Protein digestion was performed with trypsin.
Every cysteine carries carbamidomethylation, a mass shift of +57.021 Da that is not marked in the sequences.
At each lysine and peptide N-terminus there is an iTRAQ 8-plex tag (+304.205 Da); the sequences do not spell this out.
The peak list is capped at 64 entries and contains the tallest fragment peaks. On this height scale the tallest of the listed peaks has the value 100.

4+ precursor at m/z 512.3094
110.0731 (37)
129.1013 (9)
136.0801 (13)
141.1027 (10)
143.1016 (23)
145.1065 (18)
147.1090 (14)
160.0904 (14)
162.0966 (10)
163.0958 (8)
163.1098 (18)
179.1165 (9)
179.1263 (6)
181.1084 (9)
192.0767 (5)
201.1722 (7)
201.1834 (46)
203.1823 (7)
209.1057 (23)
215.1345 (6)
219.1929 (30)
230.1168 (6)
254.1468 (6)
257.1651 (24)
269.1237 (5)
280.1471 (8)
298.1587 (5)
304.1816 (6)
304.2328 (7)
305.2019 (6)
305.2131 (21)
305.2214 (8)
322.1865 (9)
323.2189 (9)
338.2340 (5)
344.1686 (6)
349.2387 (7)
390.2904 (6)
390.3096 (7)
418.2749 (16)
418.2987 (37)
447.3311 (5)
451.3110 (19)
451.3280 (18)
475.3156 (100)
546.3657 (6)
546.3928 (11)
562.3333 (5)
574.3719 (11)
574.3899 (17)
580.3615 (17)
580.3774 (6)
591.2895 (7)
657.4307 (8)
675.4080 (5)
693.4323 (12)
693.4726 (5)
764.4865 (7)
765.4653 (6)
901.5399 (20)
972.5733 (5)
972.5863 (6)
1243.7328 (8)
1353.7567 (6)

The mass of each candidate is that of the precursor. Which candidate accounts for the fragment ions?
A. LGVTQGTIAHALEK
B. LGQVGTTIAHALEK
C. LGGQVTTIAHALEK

A, i.e. LGVTQGTIAHALEK. Per candidate, the matched b and y ions number 11 for A, 9 for B and 9 for C.

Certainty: 99%
Peak labels:
| m/z | ion |
|---|---|
| 110.0731 | Imm-H |
| 305.2131 | tag ion |
| 322.1865 | int. IAH |
| 418.2987 | b1 |
| 447.3311 | a2 |
| 451.3110 | y1 |
| 475.3156 | b2 |
| 546.3928 | a3 |
| 574.3899 | b3 |
| 580.3615 | y2 |
| 657.4307 | b4-18 |
| 693.4323 | y3 |
| 764.4865 | y4 |
| 901.5399 | y5 |
| 972.5733 | y6 |
| 1243.7328 | y9 |
| 1353.7567 | b11 |